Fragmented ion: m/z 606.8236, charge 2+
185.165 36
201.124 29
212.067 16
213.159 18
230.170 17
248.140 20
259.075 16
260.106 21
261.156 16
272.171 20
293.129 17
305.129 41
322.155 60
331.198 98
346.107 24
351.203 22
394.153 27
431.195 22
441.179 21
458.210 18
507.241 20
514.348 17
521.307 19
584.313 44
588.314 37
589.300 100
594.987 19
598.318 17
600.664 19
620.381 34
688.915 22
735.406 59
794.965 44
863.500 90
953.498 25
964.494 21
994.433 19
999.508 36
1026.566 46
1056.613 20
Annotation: 351.20 [y3 +GFK], 521.31 [y5 +GL], 261.16 [y5++], 620.38 [y6 +V], 735.41 [y7 +D], 863.50 [y8 +K], 1026.57 [y9 +Y], 322.16 [a2], 598.32 [p-NH3++]
Sequence: WYKDVGLGFK (confidence 0.99)
Molecular formula: C60H85N13O14
Precursor error: -1.0 ppm
Backbone bonds with an ion: 6 of 9
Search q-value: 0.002
From protein: 40S ribosomal protein S11-like protein (CTHT_0060290, G0SF00)
Taxon: Chaetomium thermophilum
Measured neutral mass: 1211.633 Da

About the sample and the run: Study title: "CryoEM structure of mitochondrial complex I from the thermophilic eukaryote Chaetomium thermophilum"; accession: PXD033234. Sample source (organism): Thermochaetoides thermophila. Protein cleavage by trypsin. Instrument: Orbitrap Fusion Lumos; fragmentation: HCD.